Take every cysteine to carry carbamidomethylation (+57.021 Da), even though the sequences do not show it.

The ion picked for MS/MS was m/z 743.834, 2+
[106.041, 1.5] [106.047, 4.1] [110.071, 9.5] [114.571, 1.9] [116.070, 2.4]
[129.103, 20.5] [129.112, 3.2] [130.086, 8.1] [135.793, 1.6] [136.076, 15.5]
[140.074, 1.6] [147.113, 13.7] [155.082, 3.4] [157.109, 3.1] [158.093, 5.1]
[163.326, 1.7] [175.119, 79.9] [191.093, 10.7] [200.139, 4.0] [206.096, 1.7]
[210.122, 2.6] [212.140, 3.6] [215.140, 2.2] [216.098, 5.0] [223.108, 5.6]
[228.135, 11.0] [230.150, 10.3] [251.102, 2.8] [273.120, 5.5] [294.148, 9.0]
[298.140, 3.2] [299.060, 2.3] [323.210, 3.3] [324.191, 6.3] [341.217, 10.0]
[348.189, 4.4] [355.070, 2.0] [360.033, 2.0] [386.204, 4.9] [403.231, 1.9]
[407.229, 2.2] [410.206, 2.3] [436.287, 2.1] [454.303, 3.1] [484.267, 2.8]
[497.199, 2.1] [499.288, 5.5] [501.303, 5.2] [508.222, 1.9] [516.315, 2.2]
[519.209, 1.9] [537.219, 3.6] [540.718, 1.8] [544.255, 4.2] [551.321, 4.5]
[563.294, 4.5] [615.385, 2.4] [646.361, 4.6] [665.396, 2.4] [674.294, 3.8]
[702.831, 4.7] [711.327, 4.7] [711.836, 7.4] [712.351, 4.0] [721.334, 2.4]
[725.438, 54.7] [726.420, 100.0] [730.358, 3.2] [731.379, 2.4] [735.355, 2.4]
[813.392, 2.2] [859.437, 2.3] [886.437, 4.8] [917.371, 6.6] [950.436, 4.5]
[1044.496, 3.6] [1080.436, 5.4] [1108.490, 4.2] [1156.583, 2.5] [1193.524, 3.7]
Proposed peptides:
1. GASYGTHENYLM(ox)K - 99%
Molecular formula: C64H95N17O22S; Share of listed intensity explained: 24%; From protein: Depupylase (dop, A0ABY3ZA86); Measured neutral mass: 1485.653 Da; Stretches of unproven order: G1-S3, G5-T6, E8-N9
Peak labels:
110.071	imm(H)
129.103	y1-H2O
130.086	y1-NH3
136.076	imm(Y)
147.113	y1
216.098	b3
230.150	y2-CH4SO
294.148	y2
407.229	y3
540.718	b10(2+)
674.294	b7
711.836	prec-CH4SO(2+)
813.392	y6
886.437	y7-CH4SO
917.371	b9
950.436	y7
1080.436	b10
1108.490	y9
1193.524	b11

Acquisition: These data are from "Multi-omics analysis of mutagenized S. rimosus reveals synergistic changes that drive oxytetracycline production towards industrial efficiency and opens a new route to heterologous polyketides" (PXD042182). Species sampled: Streptomyces rimosus subsp. rimosus. Experimental condition: material: cells. The proteins underwent trypsin digestion. Mass spectrometer used: Q Exactive HF. These are deconvoluted peaks, so an ion of higher charge, the precursor included, can appear at its 1+ m/z.